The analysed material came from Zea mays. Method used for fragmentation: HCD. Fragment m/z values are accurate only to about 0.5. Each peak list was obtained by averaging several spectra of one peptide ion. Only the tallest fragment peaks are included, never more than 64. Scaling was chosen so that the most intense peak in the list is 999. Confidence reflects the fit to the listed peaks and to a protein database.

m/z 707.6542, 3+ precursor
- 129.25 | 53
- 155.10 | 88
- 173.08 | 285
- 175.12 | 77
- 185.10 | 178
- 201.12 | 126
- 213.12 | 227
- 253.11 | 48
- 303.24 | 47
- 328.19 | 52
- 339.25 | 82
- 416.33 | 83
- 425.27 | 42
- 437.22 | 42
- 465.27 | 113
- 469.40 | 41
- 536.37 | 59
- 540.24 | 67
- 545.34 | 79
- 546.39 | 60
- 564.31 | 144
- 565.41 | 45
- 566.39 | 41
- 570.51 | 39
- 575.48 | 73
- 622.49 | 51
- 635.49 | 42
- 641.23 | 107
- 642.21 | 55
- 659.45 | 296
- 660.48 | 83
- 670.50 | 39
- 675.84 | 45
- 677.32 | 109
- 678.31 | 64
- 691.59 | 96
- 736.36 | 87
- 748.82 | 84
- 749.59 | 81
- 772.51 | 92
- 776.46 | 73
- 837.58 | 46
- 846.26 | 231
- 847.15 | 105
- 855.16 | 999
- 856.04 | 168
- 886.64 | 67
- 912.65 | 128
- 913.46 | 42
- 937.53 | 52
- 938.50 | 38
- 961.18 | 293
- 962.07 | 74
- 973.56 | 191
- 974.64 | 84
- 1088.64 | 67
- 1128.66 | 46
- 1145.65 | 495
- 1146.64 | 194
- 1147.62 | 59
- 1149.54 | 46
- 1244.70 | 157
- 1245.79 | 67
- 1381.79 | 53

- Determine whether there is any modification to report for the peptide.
  No, nothing to report.

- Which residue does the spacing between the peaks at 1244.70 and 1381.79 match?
  Delta = 137.09; match: histidine (H) (residue mass 137.06).

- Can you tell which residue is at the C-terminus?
  R = arginine.

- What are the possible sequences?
  - AEPDPDDHVGDSNINELQR - high

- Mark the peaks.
  175.12 = y1+, 303.24 = y2+, 416.33 = y3+, 545.34 = y4+, 659.45 = y5+, 772.51 = y6+, 886.64 = y7+, 973.56 = y8+, 1088.64 = y9+, 1145.65 = y10+, 1244.70 = y11+, 1381.79 = y12+, 691.59 = y12++, 748.82 = y13++, 855.16 = y15++, 912.65 = y16++, 961.18 = y17++, 641.23 = y17+++, 201.12 = b2+, 1128.66 = y10-NH3+, 173.08 = a2+, 564.31 = y10-H2O++ or y15-H2O+++, 660.48 = y5+ M+1, 974.64 = y8+ M+1, 1146.64 = y10+ M+1, 1245.79 = y11+ M+1

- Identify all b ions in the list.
  b2.

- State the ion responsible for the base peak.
  Assignment for m/z 855.16: y15++, i.e. the last 15 residues (PDDHVGDSNINELQR), charge 2+.

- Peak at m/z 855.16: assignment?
  m/z 855.16: y15++, the last 15 residues (PDDHVGDSNINELQR), charge 2+.